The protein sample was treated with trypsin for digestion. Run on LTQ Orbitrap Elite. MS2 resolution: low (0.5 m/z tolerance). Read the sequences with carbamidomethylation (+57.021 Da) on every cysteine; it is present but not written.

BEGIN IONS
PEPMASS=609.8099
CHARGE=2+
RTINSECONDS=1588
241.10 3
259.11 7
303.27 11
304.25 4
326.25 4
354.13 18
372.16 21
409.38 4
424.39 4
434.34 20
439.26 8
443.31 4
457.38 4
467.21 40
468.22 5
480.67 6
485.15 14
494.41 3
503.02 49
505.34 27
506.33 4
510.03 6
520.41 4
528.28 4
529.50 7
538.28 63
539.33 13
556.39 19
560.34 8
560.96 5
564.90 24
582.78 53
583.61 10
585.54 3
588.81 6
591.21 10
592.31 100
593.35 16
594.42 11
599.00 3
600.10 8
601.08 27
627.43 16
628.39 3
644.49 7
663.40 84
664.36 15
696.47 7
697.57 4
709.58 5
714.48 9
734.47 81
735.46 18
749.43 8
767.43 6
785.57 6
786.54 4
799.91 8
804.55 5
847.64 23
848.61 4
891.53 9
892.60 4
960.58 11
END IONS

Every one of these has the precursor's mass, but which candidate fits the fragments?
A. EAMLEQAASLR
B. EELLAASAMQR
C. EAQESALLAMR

B, sequence EELLAASAMQR. Count the b and y ions that match: 2 for A, 17 for B and 1 for C.

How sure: confident
Fragment ions: b2-H2O+ 241.10, b2+ 259.11, y2+ 303.27, b3-H2O+ 354.13, b3+ 372.16, y8++ 424.39, y3+ 434.34, a4+ 457.38, y4+ 505.34, y4+ isotope 506.33, b5-H2O+ 538.28, b5-H2O+ isotope 539.33, b5+ 556.39, y5+ 592.31, y5+ isotope 593.35, precursor-H2O++ 601.08, b6+ 627.43, b6+ isotope 628.39, y6+ 663.40, y6+ isotope 664.36, b7-H2O+ 696.47, b7-H2O+ isotope 697.57, b7+ 714.48, y7+ 734.47, y7+ isotope 735.46, b8-H2O+ 767.43, b8+ 785.57, y8+ 847.64, y8+ isotope 848.61, y9+ 960.58